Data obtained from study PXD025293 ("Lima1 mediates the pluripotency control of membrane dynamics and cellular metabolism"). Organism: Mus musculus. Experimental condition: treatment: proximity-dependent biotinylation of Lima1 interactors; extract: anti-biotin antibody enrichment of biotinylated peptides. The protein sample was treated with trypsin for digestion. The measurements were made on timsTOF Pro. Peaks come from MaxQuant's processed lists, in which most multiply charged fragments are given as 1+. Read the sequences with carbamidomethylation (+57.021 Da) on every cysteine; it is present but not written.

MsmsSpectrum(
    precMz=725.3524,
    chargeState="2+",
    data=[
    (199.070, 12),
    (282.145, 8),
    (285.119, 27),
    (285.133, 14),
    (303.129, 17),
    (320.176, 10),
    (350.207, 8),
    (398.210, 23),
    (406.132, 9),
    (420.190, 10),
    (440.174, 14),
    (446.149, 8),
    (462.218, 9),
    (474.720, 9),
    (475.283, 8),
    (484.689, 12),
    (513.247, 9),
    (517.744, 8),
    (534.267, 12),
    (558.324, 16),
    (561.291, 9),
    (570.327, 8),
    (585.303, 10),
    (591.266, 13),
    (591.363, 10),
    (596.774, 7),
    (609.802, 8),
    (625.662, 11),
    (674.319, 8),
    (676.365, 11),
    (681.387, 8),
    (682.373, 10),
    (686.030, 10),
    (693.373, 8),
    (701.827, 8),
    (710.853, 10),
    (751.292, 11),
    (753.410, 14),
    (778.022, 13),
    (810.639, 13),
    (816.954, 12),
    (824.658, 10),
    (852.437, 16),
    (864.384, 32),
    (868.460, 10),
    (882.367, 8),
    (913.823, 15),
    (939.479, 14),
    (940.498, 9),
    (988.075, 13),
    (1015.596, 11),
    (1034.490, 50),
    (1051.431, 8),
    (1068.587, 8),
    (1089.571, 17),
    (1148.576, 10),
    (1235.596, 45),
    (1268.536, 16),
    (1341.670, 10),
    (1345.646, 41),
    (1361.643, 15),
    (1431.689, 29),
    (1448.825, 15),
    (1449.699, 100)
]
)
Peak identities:
591.266 y4
751.292 y5 +C
864.384 y6 +I
1034.490 y8 +GI
517.744 y8 2+
303.129 b3 +SQS
1345.646 y11-NH3
199.070 b2-NH3
285.119 b3-H2O
398.210 b4-H2O
681.387 b7-H2O
682.373 b7-NH3
1449.699 prec
Shortlist:
1. SQSLGIICHFCK | 90%
PTMs: only the fixed ones | Monoisotopic mass: 1448.6904 Da | Share of listed intensity explained: 37% | Bond coverage: 5 of 11 | From protein: Zinc finger MYM-type protein 2 (Zmym2, Q9CU65) | Residues whose order the peaks leave open: S1-S3, G5-I6, H9-K12